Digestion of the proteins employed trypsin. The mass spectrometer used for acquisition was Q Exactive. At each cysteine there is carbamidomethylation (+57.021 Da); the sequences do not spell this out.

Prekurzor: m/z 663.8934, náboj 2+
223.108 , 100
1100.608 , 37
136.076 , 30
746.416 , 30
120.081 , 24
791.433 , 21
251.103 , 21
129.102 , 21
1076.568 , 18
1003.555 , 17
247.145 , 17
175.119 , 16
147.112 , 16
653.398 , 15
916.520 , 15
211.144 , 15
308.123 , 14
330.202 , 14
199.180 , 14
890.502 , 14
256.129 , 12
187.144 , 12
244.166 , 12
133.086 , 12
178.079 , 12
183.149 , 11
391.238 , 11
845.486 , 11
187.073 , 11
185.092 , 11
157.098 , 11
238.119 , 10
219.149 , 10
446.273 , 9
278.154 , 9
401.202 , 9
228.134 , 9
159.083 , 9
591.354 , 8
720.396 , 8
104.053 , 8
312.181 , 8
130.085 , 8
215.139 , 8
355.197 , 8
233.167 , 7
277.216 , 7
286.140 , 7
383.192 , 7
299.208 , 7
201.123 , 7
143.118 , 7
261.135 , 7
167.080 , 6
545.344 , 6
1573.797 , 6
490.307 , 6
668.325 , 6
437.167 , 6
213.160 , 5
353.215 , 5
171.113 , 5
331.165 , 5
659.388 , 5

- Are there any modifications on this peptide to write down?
  Negative.

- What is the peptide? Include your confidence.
  1. IIPSAVSNVSLAR, probability 99%

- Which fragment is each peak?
  y1 at 175.119, a2 at 199.180, y4 at 446.273, y5 at 545.344, y6 at 659.388, y7 at 746.416, y8 at 845.486, y9 at 916.520, y10 at 1003.555, y11 at 1100.608
Another precursor seems to contribute: SYGEVAETVIMK (2+, m/z 663.83): y1 at 147.112, b2 at 251.103, y2 at 278.154, b3 at 308.123, y3 at 391.238, b4 at 437.167, y4 at 490.307, y5 at 591.354, y6 at 720.396, y7 at 791.433, y8 at 890.502, y10 at 1076.568